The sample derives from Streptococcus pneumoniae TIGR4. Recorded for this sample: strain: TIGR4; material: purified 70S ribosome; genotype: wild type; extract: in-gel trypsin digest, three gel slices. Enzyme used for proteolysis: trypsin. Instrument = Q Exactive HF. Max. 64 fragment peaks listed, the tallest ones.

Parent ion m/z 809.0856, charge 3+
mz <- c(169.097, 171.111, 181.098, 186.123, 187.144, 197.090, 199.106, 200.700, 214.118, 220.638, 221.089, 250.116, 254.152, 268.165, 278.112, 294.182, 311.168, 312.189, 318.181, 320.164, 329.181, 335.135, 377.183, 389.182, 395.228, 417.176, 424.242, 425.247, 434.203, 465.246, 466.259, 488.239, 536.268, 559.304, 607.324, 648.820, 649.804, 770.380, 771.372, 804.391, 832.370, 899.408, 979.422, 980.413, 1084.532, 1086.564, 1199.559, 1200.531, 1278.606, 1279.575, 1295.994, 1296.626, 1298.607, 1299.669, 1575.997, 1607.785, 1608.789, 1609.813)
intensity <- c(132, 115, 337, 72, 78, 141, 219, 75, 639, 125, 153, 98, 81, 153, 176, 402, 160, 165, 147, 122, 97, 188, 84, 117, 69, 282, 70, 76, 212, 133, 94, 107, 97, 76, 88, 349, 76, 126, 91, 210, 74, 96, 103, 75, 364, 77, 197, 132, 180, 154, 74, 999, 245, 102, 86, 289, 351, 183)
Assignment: VNYGVATIPTLPN[Deamidated]GKEYAAFGGGK - 90%
Formula: C111H169N27O34; Mass error: +1.0 ppm; Intensity explained: 68%; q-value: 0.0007; Taxon: Streptococcus pneumoniae; Residues the ladder does not order: V1-N2, V5-I8, P9-L11, G14-E16, G21-K24
Explained peaks: 171.111 is internal VA | 181.098 is internal PT-18 | 186.123 is a2 | 197.090 is b2-17 | 199.106 is internal PT | 214.118 is b2 | 250.116 is internal NY-28 | 278.112 is internal NY | 294.182 is internal TIP-18 | 312.189 is internal TIP | 318.181 is y4 | 329.181 is internal GVAT | 335.135 is internal NYG | 377.183 is b3 | 417.176 is b4-17 | 434.203 is b4 | 465.246 is y5 | 607.324 is y7 | 648.820 is y13^2 | 770.380 is y8 | 804.391 is y16^2 | 1084.532 is y11 | 1199.559 is y12 | 1278.606 is y13-18 | 1279.575 is y13-17 | 1296.626 is y13 | 1607.785 is y16 | 1608.789 is y16 iso1